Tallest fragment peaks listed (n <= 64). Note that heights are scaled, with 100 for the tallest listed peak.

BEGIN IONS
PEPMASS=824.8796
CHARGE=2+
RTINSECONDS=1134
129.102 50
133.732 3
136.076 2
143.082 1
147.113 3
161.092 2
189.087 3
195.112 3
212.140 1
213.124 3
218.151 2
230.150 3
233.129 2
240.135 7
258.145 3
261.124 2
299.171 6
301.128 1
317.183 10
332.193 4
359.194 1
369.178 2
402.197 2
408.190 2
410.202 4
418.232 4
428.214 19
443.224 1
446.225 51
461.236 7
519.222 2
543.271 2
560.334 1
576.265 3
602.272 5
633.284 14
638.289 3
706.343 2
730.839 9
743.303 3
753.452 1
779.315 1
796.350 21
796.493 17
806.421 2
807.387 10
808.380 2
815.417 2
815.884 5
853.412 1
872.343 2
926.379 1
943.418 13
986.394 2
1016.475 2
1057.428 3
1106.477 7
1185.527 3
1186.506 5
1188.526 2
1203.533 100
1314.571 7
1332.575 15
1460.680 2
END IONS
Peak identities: 147.113: y1, 218.151: y2, 332.193: y3, 461.236: y4, 576.265: y5, 633.284: y6, 796.350: y7, 943.418: y8, 1106.477: y9, 1203.533: y10, 602.272: y10^2, 1332.575: y11, 1460.680: y12, 730.839: y12^2, 189.087: b2, 317.183: b3, 446.225: b4, 543.271: b5, 706.343: b6, 853.412: b7, 1016.475: b8, 1188.526: b10, 129.102: y1-H2O, 443.224: y4-H2O, 779.315: y7-NH3, 1185.527: y10-H2O, 1186.506: y10-NH3, 1314.571: y11-H2O, 299.171: b3-H2O, 428.214: b4-H2O, 161.092: a2, 418.232: a4, 815.884: precursor-H2O^2, 212.140: internal TK-H2O, 230.150: internal TK, 233.129: internal PY-CO, 240.135: internal KE-H2O, 258.145: internal KE, 261.124: internal PY, 359.194: internal TKE, 408.190: internal PYF, 743.303: internal PYFYGD, 136.076: imm Y
Proposed peptides: {"STKEPYFYGDENAK": "99%"}
Modifications: none
Chemical formula: C74H105N17O26
Calculated monoisotopic mass: 1647.7417 Da
Share of listed intensity explained: 86%
Bonds covered: 12 of 13
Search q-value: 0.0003
Organism: Cellulophaga lytica
Neutral mass: 1647.745 Da
Cleavage: one end was not made by the enzyme
Stretches of unproven order: S1-T2

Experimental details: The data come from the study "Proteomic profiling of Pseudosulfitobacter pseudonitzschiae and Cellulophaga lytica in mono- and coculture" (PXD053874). Species listed for the study: Cellulophaga lytica and Pseudosulfitobacter pseudonitzschiae. Sample conditions: material: cells from agar colonies; medium: RMAR agar (1.2% agar). Digestion was done with trypsin. The fragmentation method was HCD, and the measurements were made on Orbitrap Exploris 480.